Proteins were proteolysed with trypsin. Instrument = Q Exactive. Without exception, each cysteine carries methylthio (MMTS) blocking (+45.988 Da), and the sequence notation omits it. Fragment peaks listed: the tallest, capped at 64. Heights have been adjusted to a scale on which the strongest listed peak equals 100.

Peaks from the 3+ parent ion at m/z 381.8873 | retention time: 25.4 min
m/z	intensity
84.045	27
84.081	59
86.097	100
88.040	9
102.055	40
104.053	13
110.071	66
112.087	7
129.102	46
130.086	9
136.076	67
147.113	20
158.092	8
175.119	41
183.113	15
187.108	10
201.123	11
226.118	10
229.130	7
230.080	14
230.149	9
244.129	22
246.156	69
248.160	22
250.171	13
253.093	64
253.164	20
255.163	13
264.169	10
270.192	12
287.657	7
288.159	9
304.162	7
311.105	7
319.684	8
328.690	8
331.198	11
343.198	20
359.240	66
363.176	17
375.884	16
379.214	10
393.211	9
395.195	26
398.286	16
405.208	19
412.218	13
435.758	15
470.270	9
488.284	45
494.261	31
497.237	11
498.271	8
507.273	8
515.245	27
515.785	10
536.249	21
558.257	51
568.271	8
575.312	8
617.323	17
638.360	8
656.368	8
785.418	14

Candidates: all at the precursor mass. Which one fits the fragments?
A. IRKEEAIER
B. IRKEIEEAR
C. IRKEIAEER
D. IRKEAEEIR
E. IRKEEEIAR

E, namely IRKEEEIAR. Matched b and y ions by option: 10 for A, 7 for B, 7 for C, 6 for D and 13 for E.

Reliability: 99%
Marked peaks: 84.045 (E-18 immonium), 84.081 (K-17 immonium), 86.097 (L/I immonium), 102.055 (E immonium), 112.087 (R-17 immonium), 158.092 (y(1)-17), 175.119 (y(1)), 229.130 (y(2)-17), 246.156 (y(2)), 253.164 (b(2)-17), 255.163 (b(4)-18(2+)), 264.169 (b(4)(2+)), 270.192 (b(2)), 319.684 (b(5)-18(2+)), 328.690 (b(5)(2+)), 359.240 (y(3)), 375.884 (prec-18(3+)), 393.211 (b(6)(2+)), 398.286 (b(3)), 470.270 (y(4)-18), 488.284 (y(4)), 507.273 (y(8)-17(2+)), 515.785 (y(8)(2+)), 617.323 (y(5)), 638.360 (b(5)-18), 656.368 (b(5)), 785.418 (b(6))
Likely also present: KDVDGAYM[+15.9949]TK (3+, m/z 381.85): 147.113 (y(1)), 244.129 (b(2)), 248.160 (y(2)), 343.198 (b(3)), 395.195 (y(3)), 515.245 (b(5)), 558.257 (y(4))